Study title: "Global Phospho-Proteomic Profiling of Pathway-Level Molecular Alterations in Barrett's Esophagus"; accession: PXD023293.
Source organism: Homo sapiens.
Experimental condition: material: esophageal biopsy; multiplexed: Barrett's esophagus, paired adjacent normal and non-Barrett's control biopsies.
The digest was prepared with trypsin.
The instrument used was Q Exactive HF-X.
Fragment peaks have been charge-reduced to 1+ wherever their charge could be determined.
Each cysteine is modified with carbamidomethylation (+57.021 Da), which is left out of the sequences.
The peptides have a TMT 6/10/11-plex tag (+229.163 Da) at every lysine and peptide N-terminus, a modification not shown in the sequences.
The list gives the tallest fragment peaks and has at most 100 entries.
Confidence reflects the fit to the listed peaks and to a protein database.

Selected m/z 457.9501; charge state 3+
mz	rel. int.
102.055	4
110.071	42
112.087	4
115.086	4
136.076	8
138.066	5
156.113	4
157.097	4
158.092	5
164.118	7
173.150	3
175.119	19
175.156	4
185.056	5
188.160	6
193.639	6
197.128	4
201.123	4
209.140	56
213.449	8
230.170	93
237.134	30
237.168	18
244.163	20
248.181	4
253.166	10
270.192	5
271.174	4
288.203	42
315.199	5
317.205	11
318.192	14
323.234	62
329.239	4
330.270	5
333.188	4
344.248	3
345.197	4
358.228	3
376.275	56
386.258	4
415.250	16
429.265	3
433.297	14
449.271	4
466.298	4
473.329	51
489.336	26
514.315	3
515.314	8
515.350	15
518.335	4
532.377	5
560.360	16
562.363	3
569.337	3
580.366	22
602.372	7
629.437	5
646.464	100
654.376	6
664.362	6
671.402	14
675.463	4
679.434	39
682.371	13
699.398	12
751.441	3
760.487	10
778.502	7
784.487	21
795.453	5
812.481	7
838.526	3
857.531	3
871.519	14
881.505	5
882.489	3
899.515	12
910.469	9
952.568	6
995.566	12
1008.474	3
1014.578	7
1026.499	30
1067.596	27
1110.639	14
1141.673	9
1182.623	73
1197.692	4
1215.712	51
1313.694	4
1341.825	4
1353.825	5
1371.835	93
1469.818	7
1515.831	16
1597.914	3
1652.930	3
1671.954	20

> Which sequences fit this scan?
REPSLSPK
Conf.: secure
Other contenders: none in contention

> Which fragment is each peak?
intact tag at 230.17 | precursor at 1371.84 | y1 at 376.28 | y2 at 473.33 | a5 at 784.49 | y2++ at 237.17 | y3 at 560.36 | a4 at 671.40 | a6 at 871.52 | b4-NH3 at 682.37 | b4 at 699.40 | b6 at 899.52 | b2 at 515.31 | b5 at 812.48 | b1++ at 193.64 | b5-NH3 at 795.45 | b6-H2O at 881.51 | imm(E) at 102.06 | imm(R-NH3) at 112.09 | y6++ at 429.27 | y6 at 857.53 | b6-NH3 at 882.49

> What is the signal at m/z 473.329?
m/z: 473.329 | Ion: y2 | Description: the last 2 residues (PK), charge 1+

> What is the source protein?
Complement decay-accelerating factor (CD55, P08174), residues 135 to 142.

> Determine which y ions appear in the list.
y1, y2, y3 and y6.